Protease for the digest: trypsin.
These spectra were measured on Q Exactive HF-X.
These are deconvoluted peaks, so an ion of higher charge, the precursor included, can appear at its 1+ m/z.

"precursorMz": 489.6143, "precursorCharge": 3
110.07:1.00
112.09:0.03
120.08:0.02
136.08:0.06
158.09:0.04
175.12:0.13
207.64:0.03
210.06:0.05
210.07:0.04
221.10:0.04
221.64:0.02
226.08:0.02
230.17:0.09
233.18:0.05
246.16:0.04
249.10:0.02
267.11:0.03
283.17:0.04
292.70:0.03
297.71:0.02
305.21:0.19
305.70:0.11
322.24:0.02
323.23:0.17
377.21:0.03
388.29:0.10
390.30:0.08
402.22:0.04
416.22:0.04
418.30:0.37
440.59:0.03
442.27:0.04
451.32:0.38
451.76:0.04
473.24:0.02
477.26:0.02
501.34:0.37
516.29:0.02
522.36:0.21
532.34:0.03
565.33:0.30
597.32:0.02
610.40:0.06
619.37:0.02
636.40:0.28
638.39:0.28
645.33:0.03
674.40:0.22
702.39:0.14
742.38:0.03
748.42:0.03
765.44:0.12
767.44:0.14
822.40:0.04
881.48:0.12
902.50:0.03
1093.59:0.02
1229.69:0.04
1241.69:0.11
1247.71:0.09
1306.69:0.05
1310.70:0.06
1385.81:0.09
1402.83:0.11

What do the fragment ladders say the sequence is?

With a charge of 3+, the precursor at m/z 489.6143 amounts to 1465.821 Da as a neutral molecule.

The y series goes from the C-terminus, and its starting value is water plus a proton (19.018):
y1 451.32: +432.30 = K(+304.21)
y2 522.36: +71.04 = A
y3 636.40: +114.04 = N
y4 765.44: +129.04 = E
y5 902.50: +137.06 = H
Last y -> MH+ (whole peptide): 564.33 = maybe L/I + M(+15.99), or P + Y, after taking off the terminal +304.21; order not shown

Start at 1.007 (a proton) and follow the b series from the N-terminus:
b1 418.30: +417.29 = L/I with the terminal +304.21
b2 565.33: +147.03 = M(+15.99)
b3 702.39: +137.06 = H

The spectrum is assigned to (+304.21)-LM(+15.99)HENAK(+304.21), calculated mass 1465.821 Da. The mass differences alone cannot distinguish L from I.

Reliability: very strong, 99%
Interpreted peaks: 110.07 is imm(H); 451.32 is y1; 418.30 is b1; 501.34 is b2-CH4SO; 565.33 is b2; 636.40 is y3; 638.39 is b3-CH4SO; 674.40 is a3; 522.36 is y2; 305.21 is tag ion; 702.39 is b3; 767.44 is b4-CH4SO; 881.48 is b5-CH4SO; 765.44 is y4; 390.30 is a1; 416.22 is b4^2+; 451.76 is y5^2+; 267.11 is internal HE; 902.50 is y5; 748.42 is y4-NH3; 249.10 is internal HE-H2O; 619.37 is y3-NH3; 473.24 is b5^2+